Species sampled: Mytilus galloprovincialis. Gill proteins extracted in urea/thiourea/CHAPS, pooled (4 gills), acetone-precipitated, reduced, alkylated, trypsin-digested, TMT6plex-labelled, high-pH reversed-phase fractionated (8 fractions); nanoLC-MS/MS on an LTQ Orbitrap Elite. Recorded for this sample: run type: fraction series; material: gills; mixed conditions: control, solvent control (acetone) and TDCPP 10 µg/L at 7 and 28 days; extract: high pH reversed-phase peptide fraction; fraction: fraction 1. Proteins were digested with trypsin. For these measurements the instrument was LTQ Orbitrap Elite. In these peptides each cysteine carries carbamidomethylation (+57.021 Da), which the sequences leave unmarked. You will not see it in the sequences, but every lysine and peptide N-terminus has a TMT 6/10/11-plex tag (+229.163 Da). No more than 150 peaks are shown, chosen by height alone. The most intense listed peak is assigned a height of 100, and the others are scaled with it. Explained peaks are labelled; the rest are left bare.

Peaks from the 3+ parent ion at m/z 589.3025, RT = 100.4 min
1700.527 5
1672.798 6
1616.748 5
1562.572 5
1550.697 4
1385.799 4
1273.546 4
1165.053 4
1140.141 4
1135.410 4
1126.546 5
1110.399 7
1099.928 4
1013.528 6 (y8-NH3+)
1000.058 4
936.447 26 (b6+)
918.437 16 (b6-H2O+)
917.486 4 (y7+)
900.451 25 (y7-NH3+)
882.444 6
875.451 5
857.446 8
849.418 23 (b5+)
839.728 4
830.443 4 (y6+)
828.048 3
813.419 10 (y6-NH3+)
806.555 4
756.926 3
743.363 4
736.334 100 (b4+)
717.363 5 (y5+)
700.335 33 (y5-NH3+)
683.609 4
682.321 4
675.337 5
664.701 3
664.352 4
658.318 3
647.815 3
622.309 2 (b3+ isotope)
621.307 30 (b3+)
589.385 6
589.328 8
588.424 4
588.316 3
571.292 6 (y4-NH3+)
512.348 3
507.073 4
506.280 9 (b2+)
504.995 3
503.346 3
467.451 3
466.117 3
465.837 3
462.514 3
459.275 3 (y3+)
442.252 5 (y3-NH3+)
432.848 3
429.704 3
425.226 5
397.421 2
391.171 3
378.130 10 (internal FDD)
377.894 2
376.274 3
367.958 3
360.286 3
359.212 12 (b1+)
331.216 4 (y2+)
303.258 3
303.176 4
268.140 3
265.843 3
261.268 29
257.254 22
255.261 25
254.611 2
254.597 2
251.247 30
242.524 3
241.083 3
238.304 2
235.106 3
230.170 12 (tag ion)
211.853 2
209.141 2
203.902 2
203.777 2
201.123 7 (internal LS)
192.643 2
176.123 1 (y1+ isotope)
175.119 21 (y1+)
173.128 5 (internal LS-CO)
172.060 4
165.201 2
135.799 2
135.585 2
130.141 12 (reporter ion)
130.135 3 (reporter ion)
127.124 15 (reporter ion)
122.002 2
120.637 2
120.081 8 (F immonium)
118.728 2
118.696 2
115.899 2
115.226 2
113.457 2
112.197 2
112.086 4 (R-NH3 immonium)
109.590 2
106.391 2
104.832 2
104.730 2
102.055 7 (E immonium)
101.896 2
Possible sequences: {"EFDDLSIEEQRR": 0.99}
Modified residues: only the fixed ones; Matched intensity: 53%; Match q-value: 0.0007; From protein: Calcium-transporting ATPase (MGAL_10B034809, A0A8B6G4E0); Protein positions: 657-668; Residues the ladder does not order: none